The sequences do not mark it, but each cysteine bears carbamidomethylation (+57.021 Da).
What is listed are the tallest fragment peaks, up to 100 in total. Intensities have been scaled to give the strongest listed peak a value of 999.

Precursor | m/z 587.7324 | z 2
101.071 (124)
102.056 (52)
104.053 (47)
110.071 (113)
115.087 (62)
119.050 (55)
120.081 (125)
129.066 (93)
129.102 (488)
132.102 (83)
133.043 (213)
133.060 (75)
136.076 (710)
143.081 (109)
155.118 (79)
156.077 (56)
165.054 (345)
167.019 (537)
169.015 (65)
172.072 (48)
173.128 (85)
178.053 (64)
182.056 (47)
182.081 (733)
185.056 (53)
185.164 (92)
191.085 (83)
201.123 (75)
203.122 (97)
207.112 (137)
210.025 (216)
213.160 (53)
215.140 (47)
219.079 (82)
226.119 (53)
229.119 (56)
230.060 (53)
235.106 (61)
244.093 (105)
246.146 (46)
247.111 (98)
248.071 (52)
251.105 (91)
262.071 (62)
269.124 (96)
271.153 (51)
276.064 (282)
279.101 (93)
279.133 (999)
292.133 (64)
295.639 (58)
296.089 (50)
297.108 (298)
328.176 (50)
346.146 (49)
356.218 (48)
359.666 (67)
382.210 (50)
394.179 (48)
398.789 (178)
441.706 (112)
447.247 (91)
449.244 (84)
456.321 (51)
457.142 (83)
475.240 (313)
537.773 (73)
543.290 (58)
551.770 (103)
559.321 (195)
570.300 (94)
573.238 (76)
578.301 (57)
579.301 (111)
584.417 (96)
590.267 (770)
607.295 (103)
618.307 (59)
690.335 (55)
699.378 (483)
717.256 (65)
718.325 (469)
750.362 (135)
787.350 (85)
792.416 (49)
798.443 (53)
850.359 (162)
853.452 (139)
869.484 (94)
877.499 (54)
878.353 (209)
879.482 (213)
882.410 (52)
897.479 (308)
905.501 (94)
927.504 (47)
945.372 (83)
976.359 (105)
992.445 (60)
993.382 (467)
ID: RNGFDQCDY
Confidence in the match: confident, 99%
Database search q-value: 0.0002 | From protein: Versican core protein (VCAN, P13611) | Organism: Homo sapiens | Measured neutral mass: 1173.450 Da
Ions assigned:
m/z 101.07: Q immonium
m/z 120.08: F immonium
m/z 133.04: C(cam) immonium
m/z 136.08: Y immonium
m/z 182.08: y1
m/z 229.12: b4-H2O++
m/z 271.15: b2
m/z 279.10: y2-H2O
m/z 295.64: b5++
m/z 297.11: y2
m/z 328.18: b3
m/z 359.67: b6++
m/z 447.25: a4
m/z 457.14: y3
m/z 475.24: b4
m/z 573.24: b5-NH3
m/z 590.27: b5
m/z 690.34: a6
m/z 718.33: b6
m/z 850.36: a7
m/z 878.35: b7
m/z 976.36: b8-NH3
m/z 993.38: b8

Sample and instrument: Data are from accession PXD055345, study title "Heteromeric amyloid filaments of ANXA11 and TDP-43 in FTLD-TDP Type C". Biological source: Homo sapiens. Sample details: material: prefrontal cortex, sarkosyl-insoluble filament extract; clinical group: FTLD-TDP type C; extract: sarkosyl-insoluble, chymotrypsin digest; fraction: 1. Proteins were proteolysed with chymotrypsin. Fragmentation: HCD; instrument: Q Exactive Plus.